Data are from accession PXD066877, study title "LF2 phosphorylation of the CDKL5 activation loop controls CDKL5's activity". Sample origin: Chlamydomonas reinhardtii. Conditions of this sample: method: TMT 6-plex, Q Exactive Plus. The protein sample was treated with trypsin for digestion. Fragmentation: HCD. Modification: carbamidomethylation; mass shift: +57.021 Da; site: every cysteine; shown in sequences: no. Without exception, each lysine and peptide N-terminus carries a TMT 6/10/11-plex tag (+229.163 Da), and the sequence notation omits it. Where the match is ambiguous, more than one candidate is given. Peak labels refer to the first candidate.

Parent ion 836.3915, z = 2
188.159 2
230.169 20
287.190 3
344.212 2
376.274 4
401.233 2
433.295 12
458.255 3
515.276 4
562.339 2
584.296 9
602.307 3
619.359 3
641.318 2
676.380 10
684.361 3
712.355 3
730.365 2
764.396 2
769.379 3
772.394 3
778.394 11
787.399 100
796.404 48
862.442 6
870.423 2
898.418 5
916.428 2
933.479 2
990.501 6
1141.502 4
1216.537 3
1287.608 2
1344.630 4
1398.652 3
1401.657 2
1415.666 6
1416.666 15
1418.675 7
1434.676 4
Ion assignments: 787.399: p-H3PO4++, 230.169: cleaved tag, 433.295: y2, 676.380: y5, 584.296: b6-H3PO4, 990.501: y9, 862.442: y7, 898.418: b10-H3PO4, 1141.502: b13-H3PO4, 515.276: b5, 376.274: y1, 287.190: b1, 712.355: b8-H3PO4, 458.255: b4, 769.379: b9-H3PO4, 619.359: y4, 344.212: b2, 401.233: b3, 641.318: b7-H3PO4, 933.479: y8, 562.339: y3, 1287.608: y14-H3PO4
What it could be:
1) GGGGGS[Phospho]GAGEGGEGK [confident]
PTMs: phosphorylation on S6 | Calculated monoisotopic mass: 1670.7667 Da | Precursor error: +1.1 ppm | Matched intensity: 63% | Backbone bonds with an ion: 13 of 14 | From protein: Uncharacterized protein (CHLRE_01g032150v5, A0A2K3E6T1) | Location: 714-728 | Taxon: Chlamydomonas reinhardtii | Observed mass: 1670.768 Da | Residues whose order the peaks leave open: G9-E10